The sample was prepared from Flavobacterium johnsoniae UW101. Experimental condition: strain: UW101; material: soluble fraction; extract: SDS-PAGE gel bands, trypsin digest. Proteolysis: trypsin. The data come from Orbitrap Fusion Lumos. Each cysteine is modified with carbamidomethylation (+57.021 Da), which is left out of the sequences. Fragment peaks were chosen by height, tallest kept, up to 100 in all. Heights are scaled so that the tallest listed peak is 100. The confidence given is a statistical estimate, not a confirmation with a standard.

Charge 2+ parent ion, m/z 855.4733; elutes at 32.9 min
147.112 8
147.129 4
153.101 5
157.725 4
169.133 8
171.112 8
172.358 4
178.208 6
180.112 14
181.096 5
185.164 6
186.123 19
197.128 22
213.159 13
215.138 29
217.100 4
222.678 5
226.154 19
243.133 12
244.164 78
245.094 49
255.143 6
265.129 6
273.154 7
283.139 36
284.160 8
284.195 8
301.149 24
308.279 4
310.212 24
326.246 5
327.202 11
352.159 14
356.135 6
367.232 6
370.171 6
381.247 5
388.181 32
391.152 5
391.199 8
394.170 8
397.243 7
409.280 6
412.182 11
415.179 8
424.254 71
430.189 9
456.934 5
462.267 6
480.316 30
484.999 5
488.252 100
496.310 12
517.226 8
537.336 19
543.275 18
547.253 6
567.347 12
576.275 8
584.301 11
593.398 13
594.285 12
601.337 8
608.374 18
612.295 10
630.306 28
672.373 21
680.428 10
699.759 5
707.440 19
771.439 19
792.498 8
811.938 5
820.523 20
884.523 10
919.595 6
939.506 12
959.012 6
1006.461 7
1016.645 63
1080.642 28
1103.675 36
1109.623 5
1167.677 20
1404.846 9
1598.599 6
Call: LEN[Deamidated]GKSPVIVALPM[Oxidation]PK
Confidence in the match: high
Mods: deamidation on N3 and oxidation on M14; Formula: C77H132N18O23S; Share of listed intensity explained: 68%; Cleavages seen: 12 of 15; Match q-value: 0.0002; Neutral mass: 1708.932 Da; Residues whose order the peaks leave open: L1-E2, N3-G4, P7-V8
Assigned peaks: 147.112 y_1, 215.138 a_2, 226.154 y_2-H2O, 243.133 b_2, 244.164 y_2, 255.143 internal GKS-H2O, 273.154 internal GKS, 284.160 internal SPV, 284.195 internal IVA, 301.149 internal N[Deamidated]GK, 310.212 internal PVI, 327.202 y_3-CH4SO, 381.247 internal VALP, 388.181 internal N[Deamidated]GKS, 391.199 y_3, 397.243 internal SPVI, 409.280 internal PVIV, 415.179 b_4, 424.254 y_4-CH4SO, 430.189 internal EN[Deamidated]GK, 480.316 internal PVIVA, 488.252 y_4, 537.336 y_5-CH4SO, 543.275 b_5, 593.398 internal PVIVAL, 601.337 y_5, 608.374 y_6-CH4SO, 612.295 b_6-H2O, 630.306 b_6, 672.373 y_6, 707.440 y_7-CH4SO, 771.439 y_7, 820.523 y_8-CH4SO, 884.523 y_8, 919.595 y_9-CH4SO, 939.506 b_9, 1016.645 y_10-CH4SO, 1080.642 y_10, 1103.675 y_11-CH4SO, 1109.623 b_11, 1167.677 y_11